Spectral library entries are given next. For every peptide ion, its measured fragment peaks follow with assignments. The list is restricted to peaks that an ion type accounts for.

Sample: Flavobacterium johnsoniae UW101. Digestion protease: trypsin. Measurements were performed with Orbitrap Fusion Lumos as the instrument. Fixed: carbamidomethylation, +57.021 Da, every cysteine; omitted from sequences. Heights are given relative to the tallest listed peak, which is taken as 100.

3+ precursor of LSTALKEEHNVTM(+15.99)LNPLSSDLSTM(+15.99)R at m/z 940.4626
173.13 8 a(2)
175.12 9 y(1)
183.11 5 b(2)-H2O
201.12 10 b(2)
242.11 9 int(STA-H2O)
258.16 4 y(2)-CH4SO
260.12 4 int(STA)
284.16 18 b(3)-H2O
298.17 7 int(PLS)
302.17 5 b(3)
355.20 18 b(4)-H2O
373.21 14 b(4)
381.15 5 int(EHN)
476.21 3 int(TM(+15.99)LN)
505.27 9 b(9)++
510.19 6 int(EEHN)
510.23 8 y(4)
553.28 7 b(10)-H2O++
559.32 35 y(5)-CH4SO
562.29 25 b(10)++
611.82 4 b(11)++
623.31 9 y(5)
653.34 11 b(12)-H2O++
662.34 5 b(12)++
674.34 8 y(6)-CH4SO
726.86 5 b(13)-H2O++
727.36 6 b(13)-NH3++
735.86 6 b(13)++
736.37 6 b(13)++ iso1
738.35 6 y(6)
743.42 5 b(7)
761.37 14 y(7)-CH4SO
825.37 6 y(7)
848.41 43 y(8)-CH4SO
872.47 6 b(8)
912.40 22 y(8)
961.49 14 y(9)-CH4SO
981.53 4 a(9)
1009.53 9 b(9)
1025.49 6 y(9)
1058.54 100 y(10)-CH4SO
1122.54 33 y(10)
1172.59 29 y(11)-CH4SO
1222.64 10 b(11)
1236.58 7 y(11)
1285.66 12 y(12)-CH4SO
1452.72 5 b(13)-H2O
Posterior probability: 0.99